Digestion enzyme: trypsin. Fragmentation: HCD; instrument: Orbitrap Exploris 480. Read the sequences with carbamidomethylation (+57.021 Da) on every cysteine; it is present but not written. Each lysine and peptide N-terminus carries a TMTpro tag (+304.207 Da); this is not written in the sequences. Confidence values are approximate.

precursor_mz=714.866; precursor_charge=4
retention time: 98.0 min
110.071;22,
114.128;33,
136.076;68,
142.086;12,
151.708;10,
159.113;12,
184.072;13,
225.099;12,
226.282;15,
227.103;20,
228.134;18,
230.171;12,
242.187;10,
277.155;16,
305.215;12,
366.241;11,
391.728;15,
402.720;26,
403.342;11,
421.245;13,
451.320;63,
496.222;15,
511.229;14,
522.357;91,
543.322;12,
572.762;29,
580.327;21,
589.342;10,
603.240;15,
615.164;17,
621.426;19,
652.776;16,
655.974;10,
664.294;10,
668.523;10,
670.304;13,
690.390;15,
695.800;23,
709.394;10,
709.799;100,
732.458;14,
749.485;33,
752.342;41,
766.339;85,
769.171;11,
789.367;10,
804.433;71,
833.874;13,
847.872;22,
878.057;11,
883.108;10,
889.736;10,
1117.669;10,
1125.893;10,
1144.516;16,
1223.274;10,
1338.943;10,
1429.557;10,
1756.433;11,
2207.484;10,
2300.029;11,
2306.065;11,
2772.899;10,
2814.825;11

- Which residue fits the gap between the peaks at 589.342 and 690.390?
  The gap comes to 101.048. The residue that fits is threonine (T), residue mass 101.048.

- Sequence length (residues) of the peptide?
  18 residues in total.

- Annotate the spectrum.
  - 451.320: y1
- 522.357: y2
- 621.426: y3
- 749.485: y4
- 589.342: b2
- 690.390: b3
- 804.433: b4
- 402.720: b4^2+
- 1144.516: b6
- 572.762: b6^2+
- 652.776: b7^2+
- 709.799: b8^2+
- 766.339: b9^2+
- 847.872: b10^2+
- 732.458: y4-17
- 228.134: int(NI)
- 277.155: int(IY)
- 615.164: int(NPY[Phospho]C)
- 110.071: immonium H
- 136.076: immonium Y
- 305.215: intact tag

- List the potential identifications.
  HFTNPY[Phospho]CNIYLNSVQVAK (0.99)

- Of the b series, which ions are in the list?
  b2, b3, b4, b6, b7, b8, b9 and b10.

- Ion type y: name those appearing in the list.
  y1, y2, y3 and y4.

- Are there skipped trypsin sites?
  None were missed.

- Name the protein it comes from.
  Ras GTPase-activating protein 1 (RASA1, P20936), residues 610 to 627.